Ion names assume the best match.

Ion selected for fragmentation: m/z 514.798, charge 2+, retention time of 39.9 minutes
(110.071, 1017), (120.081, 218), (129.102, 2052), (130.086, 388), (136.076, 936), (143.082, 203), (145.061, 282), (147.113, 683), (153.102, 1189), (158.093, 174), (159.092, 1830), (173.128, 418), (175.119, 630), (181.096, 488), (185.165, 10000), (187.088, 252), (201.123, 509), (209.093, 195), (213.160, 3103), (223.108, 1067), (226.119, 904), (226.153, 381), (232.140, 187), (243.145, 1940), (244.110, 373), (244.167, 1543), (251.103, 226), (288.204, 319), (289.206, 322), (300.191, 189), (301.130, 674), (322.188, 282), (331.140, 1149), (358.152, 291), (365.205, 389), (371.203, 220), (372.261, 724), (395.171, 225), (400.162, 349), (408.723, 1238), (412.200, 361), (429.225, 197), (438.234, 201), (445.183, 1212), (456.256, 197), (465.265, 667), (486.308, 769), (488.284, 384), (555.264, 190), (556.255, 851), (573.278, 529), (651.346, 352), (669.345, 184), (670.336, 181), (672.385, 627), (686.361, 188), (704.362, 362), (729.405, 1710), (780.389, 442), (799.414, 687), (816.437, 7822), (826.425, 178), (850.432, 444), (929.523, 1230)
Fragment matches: 147.113 is y1 +K; 244.167 is y2 +P; 372.261 is y3 +K; 486.308 is y4 +N; 672.385 is y5 +W; 729.405 is y6 +G; 365.205 is y6(2+); 816.437 is y7 +S; 408.723 is y7(2+); 929.523 is y8 +L; 465.265 is y8(2+); 213.160 is b2 +VL; 300.191 is b3 +S; 129.102 is y1-H2O; 130.086 is y1-NH3; 226.153 is y2-H2O; 799.414 is y7-NH3; 456.256 is y8-H2O(2+); 185.165 is a2; 145.061 is int. SG; 173.128 is int. LS-CO; 201.123 is int. LS; 243.145 is int. NK; 244.110 is int. GW; 301.130 is int. WN; 331.140 is int. SGW; 358.152 is int. GWN; 429.225 is int. WNK; 445.183 is int. SGWN; 159.092 is immonium W
Putative IDs: {"VLSGWNKPK": "99%"}
Modifications: none; Theoretical neutral mass: 1027.5815 Da; Matched intensity: 75%; Bonds covered: 8 of 8; Protein match: carnitine O-palmitoyltransferase (101737109, A0A8R2AIX3); Protein positions: 155-163

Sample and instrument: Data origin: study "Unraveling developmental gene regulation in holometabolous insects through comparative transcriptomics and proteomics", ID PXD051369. The sample comes from Bombyx mori. Sample details: material: whole animal; time: egg, freshly laid (white); stage: egg. Enzyme used for proteolysis: trypsin. MS instrument: Orbitrap Exploris 480 | fragmentation: HCD.